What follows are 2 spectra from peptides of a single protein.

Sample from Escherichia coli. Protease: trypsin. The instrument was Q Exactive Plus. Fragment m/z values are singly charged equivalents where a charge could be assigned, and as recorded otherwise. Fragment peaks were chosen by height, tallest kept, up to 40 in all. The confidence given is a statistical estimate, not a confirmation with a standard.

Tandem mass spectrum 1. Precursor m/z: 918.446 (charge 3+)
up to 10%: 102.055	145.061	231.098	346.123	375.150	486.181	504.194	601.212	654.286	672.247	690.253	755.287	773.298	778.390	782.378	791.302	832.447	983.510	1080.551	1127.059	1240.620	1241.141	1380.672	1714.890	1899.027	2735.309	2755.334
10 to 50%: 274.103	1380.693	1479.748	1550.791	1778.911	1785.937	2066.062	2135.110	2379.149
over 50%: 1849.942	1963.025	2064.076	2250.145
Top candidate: SGETEDATIADLAVGTAAGQIKTGSM[Oxidation]SR
Confidence: very high, 99%
Peak identities:
102.055 → immonium E
145.061 → b2
231.098 → internal-ET
274.103 → b3
346.123 → internal-TED
375.150 → b4
486.181 → b5-H2O
504.194 → b5
601.212 → b6-H2O
654.286 → y6
672.247 → b7-H2O
690.253 → b7
773.298 → b8-H2O
782.378 → y7
791.302 → b8
832.447 → y17^2
1080.551 → y10
1240.620 → y25^2
1380.693 → y14
1479.748 → y15
1550.791 → y16
1778.911 → y18
1785.937 → y19-CH4SO
1849.942 → y19
1899.027 → y20-CH4SO
1963.025 → y20
2064.076 → y21
2135.110 → y22
2250.145 → y23
2379.149 → y24

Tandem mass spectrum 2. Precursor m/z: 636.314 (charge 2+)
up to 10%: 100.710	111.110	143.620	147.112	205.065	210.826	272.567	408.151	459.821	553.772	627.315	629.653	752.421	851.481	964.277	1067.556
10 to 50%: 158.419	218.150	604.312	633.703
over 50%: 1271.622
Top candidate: M[Oxidation]GSEVFHHLAK
Confidence: very high, 99%
Peak identities:
147.112 → y1
205.065 → b2
218.150 → y2
604.312 → p-CH4SO^2
627.315 → p-H2O^2
752.421 → y6
851.481 → y7
1067.556 → y9
1271.622 → p

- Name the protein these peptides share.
  Enolase (eno, P0A6Q1).

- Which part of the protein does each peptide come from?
  MGSEVFHHLAK (185-195), SGETEDATIADLAVGTAAGQIKTGSMSR (372-399).

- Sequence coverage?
  The coverage comes to 39 of 432 residues, or 9%.